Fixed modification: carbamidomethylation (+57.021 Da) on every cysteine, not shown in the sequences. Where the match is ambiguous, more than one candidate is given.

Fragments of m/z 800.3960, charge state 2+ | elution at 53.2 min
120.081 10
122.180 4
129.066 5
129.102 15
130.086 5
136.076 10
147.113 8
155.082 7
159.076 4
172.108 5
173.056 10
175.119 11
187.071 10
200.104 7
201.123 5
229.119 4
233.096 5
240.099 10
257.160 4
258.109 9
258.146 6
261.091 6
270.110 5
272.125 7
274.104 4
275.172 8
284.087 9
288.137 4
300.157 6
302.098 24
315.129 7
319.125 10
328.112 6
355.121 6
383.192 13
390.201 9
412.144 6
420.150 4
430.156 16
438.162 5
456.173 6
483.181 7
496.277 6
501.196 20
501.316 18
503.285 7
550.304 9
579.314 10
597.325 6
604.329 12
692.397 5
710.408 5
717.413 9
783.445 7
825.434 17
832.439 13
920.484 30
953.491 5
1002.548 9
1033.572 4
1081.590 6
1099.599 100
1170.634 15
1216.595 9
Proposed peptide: DGEQAPGIDLTIDQK
Match probability: 99%
PTMs: none; Intensity explained: 66%
Fragment ions: [(129.102, "y1-H2O+"), (130.086, "y1-NH3+"), (147.113, "y1+"), (155.082, "int. PG"), (159.076, "int. GE-CO"), (172.108, "int. QA-CO"), (173.056, "b2+"), (187.071, "int. GE"), (200.104, "int. QA"), (201.123, "int. ID-CO"), (229.119, "int. ID"), (240.099, "int. EQ-H2O"), (257.160, "y2-H2O+"), (258.109, "int. EQ"), (258.146, "y2-NH3+"), (274.104, "a3+"), (275.172, "y2+"), (284.087, "b3-H2O+"), (302.098, "b3+"), (315.129, "int. GEQ"), (383.192, "int. PGID"), (390.201, "y3+"), (412.144, "b4-H2O+"), (430.156, "b4+"), (483.181, "b5-H2O+"), (496.277, "int. PGIDL"), (501.196, "b5+"), (503.285, "y4+"), (550.304, "y10++"), (597.325, "int. PGIDLT"), (604.329, "y5+"), (717.413, "y6+"), (832.439, "y7+"), (1002.548, "y9+"), (1081.590, "y10-H2O+"), (1099.599, "y10+"), (1170.634, "y11+")]

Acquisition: The sample: organism: Metallosphaera javensis and Candidatus Micrarchaeota ARM-1; material: whole cells; treatment: co-culture with symbiont ARM-1. Digested with trypsin. The instrument in this experiment was Orbitrap Exploris 480; ions were fragmented by HCD.